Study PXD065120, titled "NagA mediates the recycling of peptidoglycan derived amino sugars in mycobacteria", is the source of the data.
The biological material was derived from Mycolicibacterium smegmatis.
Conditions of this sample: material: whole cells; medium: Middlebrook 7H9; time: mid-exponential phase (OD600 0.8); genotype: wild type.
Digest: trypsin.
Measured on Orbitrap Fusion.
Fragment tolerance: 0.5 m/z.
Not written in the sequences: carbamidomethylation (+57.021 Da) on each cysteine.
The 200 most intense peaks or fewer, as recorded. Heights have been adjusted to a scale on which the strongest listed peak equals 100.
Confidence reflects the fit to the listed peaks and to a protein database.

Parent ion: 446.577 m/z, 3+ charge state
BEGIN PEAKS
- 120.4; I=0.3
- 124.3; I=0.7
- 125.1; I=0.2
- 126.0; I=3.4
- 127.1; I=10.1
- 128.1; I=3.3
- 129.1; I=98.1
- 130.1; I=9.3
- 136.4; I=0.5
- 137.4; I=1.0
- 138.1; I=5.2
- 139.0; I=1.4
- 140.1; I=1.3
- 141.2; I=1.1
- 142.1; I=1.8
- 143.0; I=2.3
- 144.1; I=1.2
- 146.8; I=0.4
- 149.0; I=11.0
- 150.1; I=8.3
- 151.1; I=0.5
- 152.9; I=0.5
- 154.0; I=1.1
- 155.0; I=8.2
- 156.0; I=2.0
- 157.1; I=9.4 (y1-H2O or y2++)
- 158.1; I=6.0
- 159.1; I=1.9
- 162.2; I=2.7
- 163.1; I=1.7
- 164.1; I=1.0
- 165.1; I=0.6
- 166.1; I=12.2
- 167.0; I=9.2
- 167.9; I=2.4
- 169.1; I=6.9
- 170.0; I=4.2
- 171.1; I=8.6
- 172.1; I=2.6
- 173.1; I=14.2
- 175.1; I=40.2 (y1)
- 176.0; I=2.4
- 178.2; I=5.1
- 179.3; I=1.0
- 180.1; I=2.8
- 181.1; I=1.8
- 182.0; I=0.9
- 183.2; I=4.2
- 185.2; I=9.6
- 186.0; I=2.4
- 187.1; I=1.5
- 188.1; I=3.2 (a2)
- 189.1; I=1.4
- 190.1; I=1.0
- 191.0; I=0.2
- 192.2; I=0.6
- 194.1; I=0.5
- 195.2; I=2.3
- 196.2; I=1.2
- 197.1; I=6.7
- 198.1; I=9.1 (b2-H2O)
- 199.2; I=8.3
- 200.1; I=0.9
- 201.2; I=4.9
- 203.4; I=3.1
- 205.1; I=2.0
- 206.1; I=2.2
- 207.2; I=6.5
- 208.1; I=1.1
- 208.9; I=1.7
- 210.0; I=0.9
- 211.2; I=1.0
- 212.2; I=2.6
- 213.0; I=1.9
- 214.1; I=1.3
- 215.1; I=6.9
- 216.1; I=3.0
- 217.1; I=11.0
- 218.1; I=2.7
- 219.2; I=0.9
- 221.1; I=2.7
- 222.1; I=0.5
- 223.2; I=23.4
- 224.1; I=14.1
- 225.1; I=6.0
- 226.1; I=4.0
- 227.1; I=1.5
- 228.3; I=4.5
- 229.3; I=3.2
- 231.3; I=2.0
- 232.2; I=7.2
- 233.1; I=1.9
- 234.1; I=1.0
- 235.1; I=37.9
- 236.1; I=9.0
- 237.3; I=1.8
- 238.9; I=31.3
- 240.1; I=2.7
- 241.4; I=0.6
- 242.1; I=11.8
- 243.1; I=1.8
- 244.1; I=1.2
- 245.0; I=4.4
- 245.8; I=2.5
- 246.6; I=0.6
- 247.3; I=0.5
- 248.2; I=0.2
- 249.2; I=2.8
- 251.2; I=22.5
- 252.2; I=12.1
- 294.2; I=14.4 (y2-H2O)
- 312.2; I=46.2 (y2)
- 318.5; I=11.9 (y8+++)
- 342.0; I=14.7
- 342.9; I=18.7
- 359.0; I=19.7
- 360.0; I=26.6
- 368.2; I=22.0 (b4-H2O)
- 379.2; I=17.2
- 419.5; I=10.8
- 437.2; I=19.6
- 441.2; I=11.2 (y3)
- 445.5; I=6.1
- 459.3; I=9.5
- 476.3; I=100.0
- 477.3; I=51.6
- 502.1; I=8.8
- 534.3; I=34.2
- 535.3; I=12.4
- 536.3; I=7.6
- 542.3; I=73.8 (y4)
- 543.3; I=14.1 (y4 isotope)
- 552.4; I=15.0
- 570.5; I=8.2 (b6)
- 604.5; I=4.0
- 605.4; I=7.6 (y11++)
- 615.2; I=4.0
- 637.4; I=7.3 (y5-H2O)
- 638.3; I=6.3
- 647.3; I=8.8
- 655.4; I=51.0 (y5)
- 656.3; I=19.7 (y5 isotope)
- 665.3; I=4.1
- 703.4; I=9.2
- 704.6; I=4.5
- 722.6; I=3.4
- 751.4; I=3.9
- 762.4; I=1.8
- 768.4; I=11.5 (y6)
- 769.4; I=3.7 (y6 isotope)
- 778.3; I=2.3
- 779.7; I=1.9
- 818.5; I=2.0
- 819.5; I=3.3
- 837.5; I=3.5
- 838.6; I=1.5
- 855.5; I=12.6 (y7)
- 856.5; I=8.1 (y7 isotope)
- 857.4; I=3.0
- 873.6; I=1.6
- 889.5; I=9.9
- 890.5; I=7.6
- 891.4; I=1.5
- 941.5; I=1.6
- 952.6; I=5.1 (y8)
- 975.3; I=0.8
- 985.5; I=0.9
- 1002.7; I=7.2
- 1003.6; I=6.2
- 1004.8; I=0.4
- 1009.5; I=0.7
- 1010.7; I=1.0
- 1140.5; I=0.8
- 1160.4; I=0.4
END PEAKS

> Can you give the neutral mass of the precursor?
Computed: 1336.709 Da. Method: (m/z − 1.00728) × 3.

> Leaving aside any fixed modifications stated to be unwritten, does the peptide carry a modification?
The answer is no.

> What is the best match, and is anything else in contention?
QSLGPSIITEHR, probability 0.99